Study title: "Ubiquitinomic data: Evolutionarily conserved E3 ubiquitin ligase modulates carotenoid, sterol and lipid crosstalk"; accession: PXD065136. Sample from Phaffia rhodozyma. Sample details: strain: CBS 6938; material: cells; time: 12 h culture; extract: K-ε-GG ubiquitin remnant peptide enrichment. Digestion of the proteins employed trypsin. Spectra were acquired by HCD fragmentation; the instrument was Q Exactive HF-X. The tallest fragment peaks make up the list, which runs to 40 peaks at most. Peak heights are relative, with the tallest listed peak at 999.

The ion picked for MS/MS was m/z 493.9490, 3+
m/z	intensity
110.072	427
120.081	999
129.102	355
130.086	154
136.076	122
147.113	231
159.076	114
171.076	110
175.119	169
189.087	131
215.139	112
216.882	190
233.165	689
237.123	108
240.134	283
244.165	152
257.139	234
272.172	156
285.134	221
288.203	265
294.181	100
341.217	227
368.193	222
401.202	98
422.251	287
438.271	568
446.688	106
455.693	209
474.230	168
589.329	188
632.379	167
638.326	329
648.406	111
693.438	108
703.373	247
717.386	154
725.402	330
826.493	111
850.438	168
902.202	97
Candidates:
1. TDPRPAPPPLPPPK	99%
Error: +0.4 ppm; Matched intensity: 32%; Taxon: Phaffia rhodozyma; Order not shown by the fragments: T1-D2, P3-A6, P9-L10
Fragment annotation:
147.113	y1
244.165	y2
341.217	y3
438.271	y4
648.406	y6
632.379	y12++
638.326	b6
368.193	b7++
129.102	y1-H2O
130.086	y1-NH3
189.087	a2
422.251	PRPA internal